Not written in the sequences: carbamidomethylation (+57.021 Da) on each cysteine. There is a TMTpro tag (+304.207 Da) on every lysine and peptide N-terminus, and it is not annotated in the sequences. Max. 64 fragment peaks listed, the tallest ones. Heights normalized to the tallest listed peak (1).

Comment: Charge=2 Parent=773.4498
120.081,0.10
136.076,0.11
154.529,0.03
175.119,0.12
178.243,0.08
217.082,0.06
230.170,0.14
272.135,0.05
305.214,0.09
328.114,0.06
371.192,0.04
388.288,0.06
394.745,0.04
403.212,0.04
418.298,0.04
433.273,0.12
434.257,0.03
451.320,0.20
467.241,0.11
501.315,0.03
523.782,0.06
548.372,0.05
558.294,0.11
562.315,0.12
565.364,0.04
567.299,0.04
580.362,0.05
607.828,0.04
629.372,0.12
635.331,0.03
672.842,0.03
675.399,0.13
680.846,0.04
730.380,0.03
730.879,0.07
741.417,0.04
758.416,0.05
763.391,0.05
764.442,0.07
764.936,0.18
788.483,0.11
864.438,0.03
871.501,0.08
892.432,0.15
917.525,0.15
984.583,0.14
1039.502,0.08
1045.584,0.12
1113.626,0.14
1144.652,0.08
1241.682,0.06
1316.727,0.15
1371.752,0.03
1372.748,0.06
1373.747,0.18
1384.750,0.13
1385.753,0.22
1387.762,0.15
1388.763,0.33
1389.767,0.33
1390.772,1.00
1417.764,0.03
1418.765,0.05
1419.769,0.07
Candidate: QEILEQVLNR
Conf.: 99%
PTMs: only the fixed ones
Monoisotopic mass: 1544.8847 Da
Error: +0.2 ppm
Explained intensity: 29%
Cleavages seen: 8 of 9
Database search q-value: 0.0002
Protein match: Fanconi anemia group I protein (FANCI, Q9NVI1)
Stretches of unproven order: L8-N9
Peak annotations:
mz,ion
175.119,y1
272.135,y2-NH3
305.214,cleaved tag
371.192,internal LEQ
433.273,b1
501.315,y4
562.315,b2
629.372,y5
675.399,b3
758.416,y6
764.442,precursor-H2O^2
764.936,precursor-NH3^2
788.483,b4
871.501,y7
917.525,b5
984.583,y8
1045.584,b6
1113.626,y9
1144.652,b7

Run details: organism=Homo sapiens. The study asks how threonine and the tRNA t6A-modifying enzyme YRDC support elevated translation in glioblastoma stem cells. Proteomes of patient-derived glioblastoma stem cells grown in control or threonine-altered medium were compared using multiplexed TMTpro labelling. Experimental condition: strain: GSC456; material: glioblastoma stem cells; health: glioblastoma; fraction: 04. The protease used was trypsin. Fragmentation by HCD; spectra measured on Orbitrap Fusion Lumos.